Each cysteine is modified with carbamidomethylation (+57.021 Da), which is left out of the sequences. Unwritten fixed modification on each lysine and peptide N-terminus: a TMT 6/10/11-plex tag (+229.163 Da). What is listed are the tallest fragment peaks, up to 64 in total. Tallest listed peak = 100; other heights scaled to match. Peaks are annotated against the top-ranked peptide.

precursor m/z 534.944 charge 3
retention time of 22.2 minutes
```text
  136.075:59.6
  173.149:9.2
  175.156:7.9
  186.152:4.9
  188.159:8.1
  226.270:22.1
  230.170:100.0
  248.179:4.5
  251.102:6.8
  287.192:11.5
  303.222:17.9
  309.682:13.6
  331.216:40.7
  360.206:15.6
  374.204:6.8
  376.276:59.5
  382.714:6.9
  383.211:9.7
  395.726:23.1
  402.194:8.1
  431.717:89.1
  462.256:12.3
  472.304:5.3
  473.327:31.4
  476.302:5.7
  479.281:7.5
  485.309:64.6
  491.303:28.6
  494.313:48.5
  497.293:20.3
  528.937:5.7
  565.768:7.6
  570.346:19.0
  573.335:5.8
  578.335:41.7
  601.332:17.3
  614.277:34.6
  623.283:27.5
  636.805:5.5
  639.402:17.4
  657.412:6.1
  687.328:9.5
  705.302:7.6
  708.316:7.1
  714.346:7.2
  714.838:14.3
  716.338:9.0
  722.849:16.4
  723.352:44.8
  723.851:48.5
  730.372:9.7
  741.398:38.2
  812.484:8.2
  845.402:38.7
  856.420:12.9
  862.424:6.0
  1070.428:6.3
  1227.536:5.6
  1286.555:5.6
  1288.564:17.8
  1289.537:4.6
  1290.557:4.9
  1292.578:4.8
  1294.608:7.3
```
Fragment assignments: y1 +K at 376.276, y2 +D at 491.303, y3 +S at 578.335, y4 +Y at 741.398, y5 +D at 856.420, y8^2 +MRE at 636.805, b1 +T at 331.216, b2 +M at 462.256, b3^2 +R at 309.682, b4^2 +E at 374.204, b5 +D at 862.424, b5^2 at 431.717, b8 +YSD at 1227.536, b8^2 at 614.277, b3-17 at 601.332, b4-17 at 730.372, b5-17 at 845.402, a1 at 303.222, p-18^3 at 528.937, internal-YS at 251.102, Y immonium at 136.075, whole tag at 230.170
Putative IDs:
  TMREDYSDK (99%)
Cleavages seen: 8 of 8; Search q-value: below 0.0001; Precursor neutral mass: 1601.810 Da; Order not fixed by the main ion series: none

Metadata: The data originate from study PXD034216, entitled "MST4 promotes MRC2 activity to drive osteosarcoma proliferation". The sample was taken from Homo sapiens. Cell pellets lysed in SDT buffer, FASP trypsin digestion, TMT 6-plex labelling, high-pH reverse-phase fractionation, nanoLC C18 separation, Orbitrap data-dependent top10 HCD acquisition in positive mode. Sample conditions: strain: SaOS-2; material: osteosarcoma cells; tmt mix: MST4 overexpression and empty vector control, three replicates each. The proteins underwent trypsin digestion. MS/MS on Orbitrap Fusion, fragmentation by HCD.